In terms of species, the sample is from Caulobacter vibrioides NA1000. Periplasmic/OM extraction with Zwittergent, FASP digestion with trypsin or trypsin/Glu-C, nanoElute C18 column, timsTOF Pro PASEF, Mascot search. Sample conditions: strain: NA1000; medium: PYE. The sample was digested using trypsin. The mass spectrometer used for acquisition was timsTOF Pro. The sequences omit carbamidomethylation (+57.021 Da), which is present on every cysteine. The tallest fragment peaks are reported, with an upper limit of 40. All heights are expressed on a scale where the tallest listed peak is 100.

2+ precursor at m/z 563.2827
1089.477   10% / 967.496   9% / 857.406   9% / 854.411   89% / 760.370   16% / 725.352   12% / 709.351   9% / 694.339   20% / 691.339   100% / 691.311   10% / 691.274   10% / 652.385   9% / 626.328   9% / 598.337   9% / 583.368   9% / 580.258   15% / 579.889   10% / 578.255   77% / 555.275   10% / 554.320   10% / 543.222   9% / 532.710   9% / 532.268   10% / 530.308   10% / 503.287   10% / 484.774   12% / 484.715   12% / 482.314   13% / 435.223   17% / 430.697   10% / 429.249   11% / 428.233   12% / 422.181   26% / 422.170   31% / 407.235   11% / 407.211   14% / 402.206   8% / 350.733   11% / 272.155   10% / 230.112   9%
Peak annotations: 422.17 -> y3; 435.22 -> b4; 578.26 -> y5; 691.34 -> y6; 854.41 -> y7; 967.50 -> y8
Top candidate: SALYLGVCDK
Match confidence: almost certain
Precursor error: -2.4 ppm | Share of listed intensity explained: 46% | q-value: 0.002 | From protein: Phosphogluconate dehydratase (edd, A0A0H3CB86) | Species: Caulobacter vibrioides | Cleavage: one end was not made by the enzyme | Order not shown by the fragments: S1-A2, G6-V7, C8-K10